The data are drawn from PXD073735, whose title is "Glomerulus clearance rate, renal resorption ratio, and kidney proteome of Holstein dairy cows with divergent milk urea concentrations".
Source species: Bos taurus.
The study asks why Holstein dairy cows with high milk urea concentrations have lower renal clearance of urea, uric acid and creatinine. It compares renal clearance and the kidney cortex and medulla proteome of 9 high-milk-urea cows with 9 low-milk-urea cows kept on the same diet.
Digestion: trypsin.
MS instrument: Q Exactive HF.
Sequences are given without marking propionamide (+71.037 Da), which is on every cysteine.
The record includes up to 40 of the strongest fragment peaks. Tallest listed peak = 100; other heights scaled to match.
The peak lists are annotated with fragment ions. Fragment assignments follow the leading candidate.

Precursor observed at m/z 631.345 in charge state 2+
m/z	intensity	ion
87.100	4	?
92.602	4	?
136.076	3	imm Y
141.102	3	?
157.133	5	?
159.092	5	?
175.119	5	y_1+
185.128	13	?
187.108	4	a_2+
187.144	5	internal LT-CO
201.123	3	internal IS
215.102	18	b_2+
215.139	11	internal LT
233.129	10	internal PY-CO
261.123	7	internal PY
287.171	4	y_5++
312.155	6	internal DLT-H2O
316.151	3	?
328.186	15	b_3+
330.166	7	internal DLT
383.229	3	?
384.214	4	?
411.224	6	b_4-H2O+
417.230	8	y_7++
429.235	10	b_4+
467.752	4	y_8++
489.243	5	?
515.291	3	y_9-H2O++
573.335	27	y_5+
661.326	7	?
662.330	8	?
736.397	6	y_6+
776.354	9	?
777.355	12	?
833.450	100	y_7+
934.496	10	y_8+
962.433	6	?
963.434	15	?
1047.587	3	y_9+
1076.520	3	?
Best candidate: VDLTPYPTISR (99%)
Mods: none | Molecular formula: C57H92N14O18 | Monoisotopic mass: 1260.6714 Da | Matched intensity: 72% | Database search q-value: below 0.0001 | Protein: Maleylacetoacetate isomerase (GSTZ1, A0AAA9TXU3) | Protein's organism: Bos taurus | Precursor neutral mass: 1260.675 Da | Order taken from the database: V1-D2, P7-S10
Looks chimeric with: LAIWDTAGQER, charge 2, m/z 630.32; its peaks: b_2+ 185.128, y_4+ 489.243, y_6+ 661.326, y_7+ 776.354, y_8+ 962.433